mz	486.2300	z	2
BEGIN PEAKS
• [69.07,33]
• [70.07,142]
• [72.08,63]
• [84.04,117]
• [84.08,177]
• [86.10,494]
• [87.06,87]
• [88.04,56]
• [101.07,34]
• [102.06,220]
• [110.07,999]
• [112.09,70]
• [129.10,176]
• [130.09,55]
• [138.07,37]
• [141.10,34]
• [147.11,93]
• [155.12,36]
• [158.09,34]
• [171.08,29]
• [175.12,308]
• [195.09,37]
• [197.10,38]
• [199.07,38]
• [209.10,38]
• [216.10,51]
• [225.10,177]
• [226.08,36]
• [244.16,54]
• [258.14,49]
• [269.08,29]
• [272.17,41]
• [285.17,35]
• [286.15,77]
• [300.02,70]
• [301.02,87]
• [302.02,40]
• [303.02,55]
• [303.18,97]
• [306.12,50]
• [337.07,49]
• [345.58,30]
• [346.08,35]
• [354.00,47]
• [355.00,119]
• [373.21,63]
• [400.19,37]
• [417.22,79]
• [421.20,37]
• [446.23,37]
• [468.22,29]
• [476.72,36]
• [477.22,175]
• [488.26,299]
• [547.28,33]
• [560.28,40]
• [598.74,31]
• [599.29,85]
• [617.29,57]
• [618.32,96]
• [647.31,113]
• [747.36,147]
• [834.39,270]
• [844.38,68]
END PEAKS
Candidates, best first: unassigned
Measured neutral mass: 970.445 Da

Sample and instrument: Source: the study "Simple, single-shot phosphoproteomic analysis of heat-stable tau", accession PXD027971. The study covers Macaca mulatta and Rattus norvegicus. Digest: trypsin. Instrument used: Q Exactive.